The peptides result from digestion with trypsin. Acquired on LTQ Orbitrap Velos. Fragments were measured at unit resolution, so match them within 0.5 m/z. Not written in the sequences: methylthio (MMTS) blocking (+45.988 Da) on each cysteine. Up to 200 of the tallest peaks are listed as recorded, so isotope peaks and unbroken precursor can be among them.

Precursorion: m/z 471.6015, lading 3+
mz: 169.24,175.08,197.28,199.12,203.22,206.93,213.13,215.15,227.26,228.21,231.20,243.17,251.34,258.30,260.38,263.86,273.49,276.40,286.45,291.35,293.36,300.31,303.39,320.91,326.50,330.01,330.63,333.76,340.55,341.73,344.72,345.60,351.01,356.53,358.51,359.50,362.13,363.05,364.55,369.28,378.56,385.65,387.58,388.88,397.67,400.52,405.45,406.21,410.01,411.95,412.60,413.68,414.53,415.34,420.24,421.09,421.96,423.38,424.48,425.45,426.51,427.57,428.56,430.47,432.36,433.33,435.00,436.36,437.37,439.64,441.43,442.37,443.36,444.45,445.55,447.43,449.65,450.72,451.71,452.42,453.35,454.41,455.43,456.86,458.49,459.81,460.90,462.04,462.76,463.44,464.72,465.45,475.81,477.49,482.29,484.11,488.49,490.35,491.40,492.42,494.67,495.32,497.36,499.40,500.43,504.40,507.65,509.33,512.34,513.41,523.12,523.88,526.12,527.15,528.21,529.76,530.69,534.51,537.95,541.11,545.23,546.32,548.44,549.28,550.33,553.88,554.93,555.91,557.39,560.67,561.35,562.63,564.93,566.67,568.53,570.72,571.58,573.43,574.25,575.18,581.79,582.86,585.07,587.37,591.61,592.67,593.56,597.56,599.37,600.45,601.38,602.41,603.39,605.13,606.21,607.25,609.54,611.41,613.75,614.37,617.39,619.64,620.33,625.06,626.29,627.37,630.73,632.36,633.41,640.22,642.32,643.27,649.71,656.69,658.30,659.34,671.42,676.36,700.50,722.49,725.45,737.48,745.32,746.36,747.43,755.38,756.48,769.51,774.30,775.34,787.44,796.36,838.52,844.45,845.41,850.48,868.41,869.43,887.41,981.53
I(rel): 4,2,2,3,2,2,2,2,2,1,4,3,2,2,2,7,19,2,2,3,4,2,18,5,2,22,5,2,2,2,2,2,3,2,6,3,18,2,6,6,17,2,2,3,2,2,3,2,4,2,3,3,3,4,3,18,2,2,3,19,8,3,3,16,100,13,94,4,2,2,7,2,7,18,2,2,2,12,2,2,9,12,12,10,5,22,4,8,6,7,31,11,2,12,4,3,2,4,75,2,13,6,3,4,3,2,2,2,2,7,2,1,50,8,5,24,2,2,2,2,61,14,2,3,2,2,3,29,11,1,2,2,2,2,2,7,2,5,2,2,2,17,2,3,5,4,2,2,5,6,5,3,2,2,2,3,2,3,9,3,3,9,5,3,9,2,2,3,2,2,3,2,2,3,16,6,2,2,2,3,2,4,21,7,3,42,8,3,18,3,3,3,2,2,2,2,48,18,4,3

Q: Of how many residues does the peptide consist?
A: The peptide has 11 residues.

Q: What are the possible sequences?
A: VHLYLELLEQR, probability 0.99

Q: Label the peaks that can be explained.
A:
y1	175.08
y3	432.36
y4	545.23
y5	658.30
y5²⁺	330.01
y6	787.44
y7²⁺	450.72
b5	626.29
b6	755.38
b6²⁺	378.56
b7	868.41
b7²⁺	435.00
b8	981.53
b8²⁺	491.40
b9²⁺	555.91
y3 M+1	433.33
y4 M+1	546.32
b5 M+1	627.37
y5 M+1	659.34
b6 M+1	756.48
b7 M+1	869.43

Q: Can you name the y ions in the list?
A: y1, y3, y4, y5, y6 and y7.

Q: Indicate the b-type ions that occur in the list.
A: b5, b6, b7, b8 and b9.